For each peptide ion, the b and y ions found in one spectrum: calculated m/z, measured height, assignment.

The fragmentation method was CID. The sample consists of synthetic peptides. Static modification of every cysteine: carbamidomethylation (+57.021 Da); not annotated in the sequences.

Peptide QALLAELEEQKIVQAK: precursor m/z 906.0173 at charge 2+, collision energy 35
313.187, 22 (b3) / 346.208, 25 (y3) / 426.271, 7 (b4) / 445.277, 61 (y4) / 472.282, 2 (y8++) / 497.308, 8 (b5) / 558.361, 37 (y5) / 593.346, 11 (y10++) /
626.351, 21 (b6) / 627.340, 8 (b11++) / 657.867, 7 (y11++) / 683.882, 15 (b12++) / 686.456, 36 (y6) / 693.385, 20 (y12++) / 733.417, 15 (b13++) / 739.435, 17 (b7) /
749.927, 42 (y13++) / 797.446, 56 (b14++) / 806.469, 51 (y14++) / 814.515, 44 (y7) / 832.965, 12 (b15++) / 841.988, 15 (y15++) / 868.477, 22 (b8) / 943.557, 49 (y8) /
997.520, 37 (b9) / 1072.600, 93 (y9) / 1125.579, 26 (b10) / 1185.684, 100 (y10) / 1253.674, 18 (b11) / 1314.726, 77 (y11) / 1366.758, 49 (b12) / 1385.763, 94 (y12) /
1465.826, 55 (b13) / 1498.848, 26 (y13) / 1593.885, 22 (b14) / 1611.932, 4 (y14) / 1664.922, 6 (b15) / 1682.969, 2 (y15)

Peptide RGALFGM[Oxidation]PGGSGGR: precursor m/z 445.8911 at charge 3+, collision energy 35
143.087, 1 (b3++) / 145.085, 1 (y3++) / 175.119, 1 (y1) / 214.130, 1 (b2) / 217.111, 1 (y5++) / 232.140, 1 (y2) / 273.163, 1 (b5++) / 285.167, 4 (b3) /
289.162, 2 (y3) / 294.148, 95 (y7++) / 301.674, 3 (b6++) / 367.666, 3 (y8++) / 375.192, 100 (b7++) / 396.177, 2 (y9++) / 398.251, 2 (b4) / 423.718, 2 (b8++) /
433.215, 6 (y5) / 452.229, 2 (b9++) / 469.711, 2 (y10++) / 480.740, 3 (b10++) / 490.237, 5 (y6) / 524.256, 3 (b11++) / 526.253, 1 (y11++) / 545.319, 7 (b5) /
552.766, 1 (b12++) / 581.277, 1 (b13++) / 587.290, 71 (y7) / 590.282, 1 (y13++) / 602.341, 13 (b6) / 734.325, 1 (y8) / 749.376, 37 (b7) / 791.346, 1 (y9)

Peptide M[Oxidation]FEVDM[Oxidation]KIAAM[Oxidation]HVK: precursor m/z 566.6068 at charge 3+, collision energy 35
246.181, 8 (y2) / 265.641, 1 (y4++) / 295.111, 23 (b2) / 301.160, 5 (y5++) / 336.679, 5 (y6++) / 383.240, 7 (y3) / 393.221, 9 (y7++) / 424.154, 20 (b3) /
457.193, 11 (b7++) / 457.268, 11 (y8++) / 513.735, 13 (b8++) / 523.222, 14 (b4) / 530.276, 85 (y4) / 530.786, 85 (y9++) / 549.254, 66 (b9++) / 588.299, 17 (y10++) /
601.313, 27 (y5) / 637.833, 56 (y11++) / 638.249, 56 (b5) / 658.290, 2 (b11++) / 672.350, 45 (y6) / 702.355, 100 (y12++) / 726.820, 8 (b12++) / 775.889, 55 (y13++) /
776.354, 55 (b13++) / 785.284, 16 (b6) / 785.434, 16 (y7) / 913.379, 10 (b7) / 913.529, 10 (y8) / 1026.464, 1 (b8) / 1097.501, 1 (b9) / 1168.538, 1 (b10) /
1315.573, 1 (b11)

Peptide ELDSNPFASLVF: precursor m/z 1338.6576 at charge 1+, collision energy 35
378.239, 1 (y3) / 445.193, 1 (b4) / 465.271, 1 (y4) / 536.308, 1 (y5) / 559.236, 1 (b5) / 656.289, 1 (b6) / 683.376, 1 (y6) / 780.429, 17 (y7) /
803.357, 3 (b7) / 874.394, 15 (b8) / 894.472, 1 (y8) / 961.426, 11 (b9) / 981.504, 1 (y9) / 1074.510, 41 (b10) / 1096.531, 1 (y10) / 1173.579, 100 (b11) /
1209.615, 1 (y11)

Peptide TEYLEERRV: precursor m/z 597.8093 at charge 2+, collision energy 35
231.098, 16 (b2) / 274.187, 6 (y2) / 280.169, 8 (y4++) / 344.690, 1 (y5++) / 394.161, 16 (b3) / 401.233, 3 (y6++) / 430.288, 41 (y3) / 461.219, 3 (b7++) /
482.764, 100 (y7++) / 507.245, 5 (b4) / 539.270, 33 (b8++) / 547.285, 6 (y8++) / 559.331, 15 (y4) / 636.288, 5 (b5) / 688.374, 1 (y5) / 765.330, 9 (b6) /
801.458, 1 (y6) / 921.431, 6 (b7) / 964.521, 1 (y7) / 1077.532, 1 (b8) / 1093.564, 1 (y8)

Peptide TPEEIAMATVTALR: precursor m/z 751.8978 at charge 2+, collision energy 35
288.203, 2 (y2) / 328.150, 4 (b3) / 359.240, 7 (y3) / 366.224, 1 (y7++) / 457.193, 20 (b4) / 460.288, 20 (y4) / 467.263, 1 (y9++) / 523.805, 1 (y10++) /
559.356, 16 (y5) / 570.277, 21 (b5) / 588.326, 1 (y11++) / 641.314, 21 (b6) / 660.404, 41 (y6) / 701.374, 8 (y13++) / 731.441, 45 (y7) / 772.355, 7 (b7) /
843.392, 11 (b8) / 862.482, 67 (y8) / 933.519, 100 (y9) / 944.439, 4 (b9) / 1043.508, 2 (b10) / 1046.603, 31 (y10) / 1144.555, 3 (b11) / 1175.645, 11 (y11) /
1215.593, 1 (b12) / 1304.688, 6 (y12) / 1328.677, 2 (b13) / 1401.741, 1 (y13)

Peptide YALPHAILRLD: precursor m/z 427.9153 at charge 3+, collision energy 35
134.045, 1 (y1) / 202.119, 1 (y3++) / 235.108, 19 (b2) / 247.129, 2 (y2) / 291.655, 9 (b5++) / 315.203, 4 (y5++) / 327.174, 5 (b6++) / 348.192, 5 (b3) /
350.721, 3 (y6++) / 383.716, 5 (b7++) / 403.230, 4 (y3) / 419.251, 49 (y7++) / 440.258, 1 (b8++) / 467.777, 38 (y8++) / 516.314, 6 (y4) / 518.309, 2 (b9++) /
524.319, 100 (y9++) / 559.838, 79 (y10++) / 574.851, 5 (b10++) / 582.303, 1 (b5) / 629.398, 5 (y5) / 653.341, 1 (b6) / 700.435, 6 (y6) / 766.425, 1 (b7) /
837.494, 1 (y7) / 934.547, 1 (y8) / 1047.631, 1 (y9)

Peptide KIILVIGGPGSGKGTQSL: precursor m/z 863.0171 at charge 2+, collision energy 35
347.193, 2 (y3) / 355.270, 6 (b3) / 446.305, 1 (b9++) / 448.240, 1 (y4) / 466.246, 1 (y10++) / 468.354, 12 (b4) / 505.262, 3 (y5) / 518.332, 1 (b11++) /
523.267, 2 (y12++) / 567.423, 38 (b5) / 629.344, 1 (y14++) / 633.357, 4 (y6) / 639.401, 1 (b14++) / 680.507, 66 (b6) / 690.378, 17 (y7) / 737.528, 31 (b7) /
742.428, 5 (y16++) / 753.954, 37 (b16++) / 777.410, 10 (y8) / 794.550, 34 (b8) / 797.470, 45 (b17++) / 834.432, 11 (y9) / 891.603, 4 (b9) / 931.484, 45 (y10) /
948.624, 6 (b10) / 988.506, 48 (y11) / 1035.656, 11 (b11) / 1045.527, 100 (y12) / 1092.678, 2 (b12) / 1158.611, 71 (y13) / 1220.772, 13 (b13) / 1257.680, 23 (y14) /
1277.794, 4 (b14) / 1370.764, 15 (y15) / 1378.842, 11 (b15) / 1483.848, 7 (y16) / 1506.900, 1 (b16) / 1596.932, 2 (y17)

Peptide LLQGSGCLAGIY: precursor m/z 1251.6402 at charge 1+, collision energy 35
412.255, 1 (b4) / 423.224, 1 (y4) / 499.287, 1 (b5) / 536.308, 1 (y5) / 556.309, 1 (b6) / 696.339, 2 (y6) / 716.340, 11 (b7) / 753.360, 2 (y7) /
829.424, 10 (b8) / 840.392, 1 (y8) / 897.413, 8 (y9) / 900.461, 19 (b9) / 957.482, 26 (b10) / 1025.472, 13 (y10) / 1070.566, 100 (b11) / 1138.556, 1 (y11)

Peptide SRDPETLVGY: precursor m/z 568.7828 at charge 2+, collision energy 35
182.081, 16 (y1) / 239.103, 49 (y2) / 244.140, 2 (b2) / 293.135, 2 (b5++) / 338.171, 21 (y3) / 343.659, 2 (b6++) / 359.167, 3 (b3) / 400.201, 22 (b7++) /
449.735, 100 (b8++) / 451.255, 7 (y4) / 456.220, 1 (b4) / 478.246, 41 (b9++) / 525.267, 1 (y9++) / 552.303, 6 (y5) / 585.263, 8 (b5) / 681.345, 1 (y6) /
686.310, 13 (b6) / 778.398, 2 (y7) / 799.394, 45 (b7) / 893.425, 2 (y8) / 898.463, 91 (b8) / 955.484, 23 (b9)

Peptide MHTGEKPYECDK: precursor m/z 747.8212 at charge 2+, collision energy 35
262.140, 3 (y2) / 269.107, 62 (b2) / 370.154, 16 (b3) / 391.187, 1 (b7++) / 406.168, 1 (y6++) / 422.170, 18 (y3) / 427.176, 2 (b4) / 470.216, 1 (y7++) /
534.737, 2 (y8++) / 537.240, 2 (b9++) / 551.213, 6 (y4) / 556.218, 29 (b5) / 613.772, 42 (y10++) / 617.255, 2 (b10++) / 674.768, 49 (b11++) / 682.301, 58 (y11++) /
684.313, 57 (b6) / 714.276, 6 (y5) / 781.366, 2 (b7) / 811.329, 88 (y6) / 939.424, 36 (y7) / 944.429, 8 (b8) / 1068.467, 6 (y8) / 1073.472, 28 (b9) /
1125.488, 66 (y9) / 1226.536, 100 (y10) / 1233.503, 8 (b10) / 1348.530, 17 (b11) / 1363.595, 3 (y11)